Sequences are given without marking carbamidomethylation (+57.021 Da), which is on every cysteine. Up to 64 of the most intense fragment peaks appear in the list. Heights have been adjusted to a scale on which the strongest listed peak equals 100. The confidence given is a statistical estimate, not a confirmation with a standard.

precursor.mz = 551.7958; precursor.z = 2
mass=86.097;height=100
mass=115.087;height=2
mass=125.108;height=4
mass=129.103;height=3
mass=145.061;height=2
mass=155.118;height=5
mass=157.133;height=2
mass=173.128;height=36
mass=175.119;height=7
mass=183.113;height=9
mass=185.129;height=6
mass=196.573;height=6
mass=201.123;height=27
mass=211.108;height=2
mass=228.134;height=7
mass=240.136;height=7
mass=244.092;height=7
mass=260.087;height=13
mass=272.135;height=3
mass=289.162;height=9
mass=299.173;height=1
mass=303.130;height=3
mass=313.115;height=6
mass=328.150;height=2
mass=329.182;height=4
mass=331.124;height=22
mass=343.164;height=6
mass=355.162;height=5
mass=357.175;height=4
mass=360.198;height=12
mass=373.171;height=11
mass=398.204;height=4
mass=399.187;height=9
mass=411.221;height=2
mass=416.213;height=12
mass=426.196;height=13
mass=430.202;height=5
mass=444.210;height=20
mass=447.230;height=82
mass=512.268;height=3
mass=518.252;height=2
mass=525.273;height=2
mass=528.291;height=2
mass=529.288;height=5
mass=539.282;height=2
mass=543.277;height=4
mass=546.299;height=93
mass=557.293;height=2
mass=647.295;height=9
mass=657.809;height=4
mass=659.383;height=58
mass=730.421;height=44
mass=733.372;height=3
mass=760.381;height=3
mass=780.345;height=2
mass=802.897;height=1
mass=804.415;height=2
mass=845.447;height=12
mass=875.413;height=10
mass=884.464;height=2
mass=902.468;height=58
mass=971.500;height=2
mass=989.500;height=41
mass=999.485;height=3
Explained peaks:
175.119,y1 +R
289.162,y3 +GG
360.198,y4 +A
447.230,y5 +S
546.299,y6 +V
659.383,y7 +L
730.421,y8 +A
845.447,y9 +D
902.468,y10 +G
989.500,y11 +S
201.123,b2 +LS
373.171,b4 +GD
444.210,b5 +A
557.293,b6 +L
272.135,y3-NH3
430.202,y5-NH3
528.291,y6-H2O
884.464,y10-H2O
183.113,b2-H2O
240.136,b3-H2O
355.162,b4-H2O
426.196,b5-H2O
539.282,b6-H2O
173.128,a2
416.213,a5
145.061,int SG
157.133,int AL-CO
185.129,int AL
244.092,int GDA
260.087,int SGD
331.124,int SGDA
357.175,int GDAL
86.097,immonium L/I
Proposed sequence: LSGDALVSAGGR
Reliability: very high
Other candidates: none
Share of listed intensity explained: 86% | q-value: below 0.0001 | From protein: Phosphoribosylglycinamide synthetase C-domain domain-containing protein (SMACR_02248, A0A8S8ZEJ9) | Measured neutral mass: 1101.577 Da

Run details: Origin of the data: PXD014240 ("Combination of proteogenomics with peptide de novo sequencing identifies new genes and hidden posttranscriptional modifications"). This one is from Sordaria macrospora. Conditions of this sample: strain: R19027 (wild type); genotype: wild type; genome: PRJNA391581; material: mycelium; time: 7 days; medium: BMM liquid medium; method: trypsin digestion, pH 8. enzyme=trypsin.